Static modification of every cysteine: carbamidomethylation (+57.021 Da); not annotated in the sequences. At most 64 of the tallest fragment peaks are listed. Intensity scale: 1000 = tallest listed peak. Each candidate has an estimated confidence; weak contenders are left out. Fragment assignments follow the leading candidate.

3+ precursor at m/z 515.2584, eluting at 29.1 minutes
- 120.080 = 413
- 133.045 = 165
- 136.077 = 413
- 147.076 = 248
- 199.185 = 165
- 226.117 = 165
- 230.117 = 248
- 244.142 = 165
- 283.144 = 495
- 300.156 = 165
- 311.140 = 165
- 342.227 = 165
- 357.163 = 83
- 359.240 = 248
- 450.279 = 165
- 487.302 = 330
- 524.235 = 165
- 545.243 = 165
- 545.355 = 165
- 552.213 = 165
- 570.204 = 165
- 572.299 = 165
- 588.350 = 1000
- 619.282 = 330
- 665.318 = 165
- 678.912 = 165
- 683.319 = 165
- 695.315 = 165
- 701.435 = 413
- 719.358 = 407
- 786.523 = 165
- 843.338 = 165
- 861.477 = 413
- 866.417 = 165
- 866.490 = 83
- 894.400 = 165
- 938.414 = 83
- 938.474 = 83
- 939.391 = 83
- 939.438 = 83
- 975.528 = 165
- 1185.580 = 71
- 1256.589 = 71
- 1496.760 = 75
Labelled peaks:
588.350 y5
120.080 imm(F)
136.077 imm(Y)
701.435 y6
487.302 y4
359.240 y3
133.045 imm(C(cam))
552.213 b5-H2O
843.338 b7
938.414 b8-H2O
Sequences that fit:
  YGFDSLCITQAIR [high]
Modified residues: only the fixed ones; Chemical formula: C68H106N18O21S; Precursor mass error: +2.1 ppm; Matched intensity: 36%; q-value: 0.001; Precursor neutral mass: 1542.753 Da

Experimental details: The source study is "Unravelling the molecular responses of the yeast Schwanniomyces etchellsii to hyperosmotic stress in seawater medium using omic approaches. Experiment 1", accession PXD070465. Recorded for this sample: organism: Schwanniomyces etchellsii; strain: CECT 11406; material: yeast cells. Proteolysis: trypsin. Instrument: TripleTOF 6600+.